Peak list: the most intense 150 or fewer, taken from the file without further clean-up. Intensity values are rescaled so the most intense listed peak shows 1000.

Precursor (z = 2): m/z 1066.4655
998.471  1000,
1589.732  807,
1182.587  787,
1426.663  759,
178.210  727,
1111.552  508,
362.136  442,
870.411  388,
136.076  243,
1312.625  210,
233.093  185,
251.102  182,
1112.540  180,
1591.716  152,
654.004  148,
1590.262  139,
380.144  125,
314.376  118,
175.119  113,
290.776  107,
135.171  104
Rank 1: YSEYYDEAIQNFEFASR (99%)
Monoisotopic mass: 2130.9171 Da
Error: -0.3 ppm
Bond coverage: 9 of 16
Residues the ladder does not order: Y1-S2, D6-E7, N11-S16
Fragment matches: 175.119 = y1, 870.411 = y7, 998.471 = y8, 1111.552 = y9, 1182.587 = y10, 1426.663 = y12, 1589.732 = y13, 251.102 = b2, 380.144 = b3, 233.093 = b2-18, 362.136 = b3-18, 136.076 = imm. Y

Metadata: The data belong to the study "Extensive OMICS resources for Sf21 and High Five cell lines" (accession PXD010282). Species in the dataset: Spodoptera frugiperda and Trichoplusia ni. Sample conditions: strain: High Five; material: cells; extract: tryptic peptides, high pH reversed-phase prefractionated; method: MaxQuant Andromeda peak list, HCD FTMS. The protease here was trypsin. Fragment peaks have been charge-reduced to 1+ wherever their charge could be determined.